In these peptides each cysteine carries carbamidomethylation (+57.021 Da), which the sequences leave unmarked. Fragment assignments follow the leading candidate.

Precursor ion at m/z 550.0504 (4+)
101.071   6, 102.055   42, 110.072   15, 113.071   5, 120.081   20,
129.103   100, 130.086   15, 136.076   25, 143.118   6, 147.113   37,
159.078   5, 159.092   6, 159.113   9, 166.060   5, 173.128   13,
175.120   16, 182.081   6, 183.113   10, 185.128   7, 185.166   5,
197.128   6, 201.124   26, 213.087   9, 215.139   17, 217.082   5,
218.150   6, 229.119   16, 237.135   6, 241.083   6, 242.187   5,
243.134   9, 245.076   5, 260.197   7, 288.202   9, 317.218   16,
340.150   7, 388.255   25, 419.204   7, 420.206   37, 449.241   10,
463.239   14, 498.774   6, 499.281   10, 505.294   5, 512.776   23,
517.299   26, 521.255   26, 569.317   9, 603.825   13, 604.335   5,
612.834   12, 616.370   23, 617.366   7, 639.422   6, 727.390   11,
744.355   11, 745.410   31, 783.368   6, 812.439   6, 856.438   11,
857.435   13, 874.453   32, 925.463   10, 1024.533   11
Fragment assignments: 102.06 -> imm(E), 110.07 -> imm(H), 129.10 -> y1-H2O+, 130.09 -> y1-NH3+, 147.11 -> y1+, 159.11 -> y3++, 173.13 -> int LS-CO, 183.11 -> int LS-H2O, 201.12 -> int LS, 217.08 -> int ES, 229.12 -> int VE, 242.19 -> b2+, 260.20 -> y2+, 317.22 -> y3+, 388.26 -> y4+, 463.24 -> b9++, 512.78 -> b10++, 517.30 -> y5+, 569.32 -> b11++, 603.83 -> b12-H2O++, 612.83 -> b12++, 616.37 -> y6+, 745.41 -> y7+, 856.44 -> y8-H2O+, 857.44 -> y8-NH3+, 874.45 -> y8+, 1024.53 -> b10+
Suggested sequence: LKESSHSGVVLSVEEVEAGLK
ID confidence: near certain, 99%
Theoretical neutral mass: 2196.1638 Da | Precursor mass error: +4.0 ppm | Explained intensity: 61% | Protein match: Eukaryotic translation initiation factor 4E transporter (EIF4ENIF1, Q9NRA8) | Location: 423-443 | Organism: Homo sapiens | Order not shown by the fragments: L1-K2, E3-V9

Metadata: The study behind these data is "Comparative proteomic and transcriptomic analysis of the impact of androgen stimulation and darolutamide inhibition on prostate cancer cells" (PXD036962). The origin of the sample is Homo sapiens. Conditions of this sample: strain: VCaP; material: prostate cancer cell line. Peptides were produced with trypsin as the protease. Acquisition details: instrument Q Exactive Plus, fragmentation HCD.